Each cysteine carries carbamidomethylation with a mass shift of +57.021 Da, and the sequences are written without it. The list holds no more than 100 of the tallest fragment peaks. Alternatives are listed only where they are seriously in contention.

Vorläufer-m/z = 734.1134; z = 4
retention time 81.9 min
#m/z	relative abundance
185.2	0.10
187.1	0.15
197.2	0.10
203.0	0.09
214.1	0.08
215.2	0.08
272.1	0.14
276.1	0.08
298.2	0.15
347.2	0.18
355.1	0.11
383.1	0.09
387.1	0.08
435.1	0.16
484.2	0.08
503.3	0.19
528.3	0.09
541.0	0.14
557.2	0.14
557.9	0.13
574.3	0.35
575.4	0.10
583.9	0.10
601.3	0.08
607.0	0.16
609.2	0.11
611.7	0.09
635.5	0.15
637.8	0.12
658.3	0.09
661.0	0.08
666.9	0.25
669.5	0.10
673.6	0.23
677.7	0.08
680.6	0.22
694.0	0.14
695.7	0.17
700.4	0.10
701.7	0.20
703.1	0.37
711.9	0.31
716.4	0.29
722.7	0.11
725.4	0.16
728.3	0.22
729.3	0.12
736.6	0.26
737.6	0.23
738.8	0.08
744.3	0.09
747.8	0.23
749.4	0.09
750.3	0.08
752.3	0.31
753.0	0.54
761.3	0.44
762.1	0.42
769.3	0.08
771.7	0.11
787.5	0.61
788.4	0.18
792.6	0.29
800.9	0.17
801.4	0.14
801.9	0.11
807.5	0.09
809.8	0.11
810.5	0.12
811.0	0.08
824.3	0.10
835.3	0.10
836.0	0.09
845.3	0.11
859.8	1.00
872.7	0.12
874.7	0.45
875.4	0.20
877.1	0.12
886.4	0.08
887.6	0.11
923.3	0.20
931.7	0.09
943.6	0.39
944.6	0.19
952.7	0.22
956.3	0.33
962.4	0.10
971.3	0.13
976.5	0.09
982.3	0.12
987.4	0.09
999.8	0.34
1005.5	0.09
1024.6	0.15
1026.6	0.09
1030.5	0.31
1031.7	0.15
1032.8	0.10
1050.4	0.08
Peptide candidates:
1. CHGWVLGEHGDSSVPVWSGVNVAGVSLK, 99%
Modified residues: only the fixed ones; Theoretical neutral mass: 2932.4290 Da; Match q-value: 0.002; Protein: L-lactate dehydrogenase A chain (Ldha, P06151); Protein positions: 185-212; Termini: one end was not made by the enzyme
Assigned peaks:
347.2 y3
355.1 b3
503.3 y5
574.3 y6
575.4 y6 isotope
673.6 y7
711.9 b13 2+
752.3 b14-H2O 2+
761.3 b14 2+
787.5 y8
788.4 y8 isotope
809.8 b15 2+
859.8 b16 2+
886.4 y9
943.6 y10
944.6 y10 isotope
952.7 b17 2+
1024.6 b19 2+
1030.5 y11
1031.7 y11 isotope

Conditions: Sample origin: Mus musculus. Enzyme used for proteolysis: trypsin. Fragment spectra were generated by HCD and measured on Orbitrap Eclipse. The fragment scans are low resolution (about ±0.5 m/z).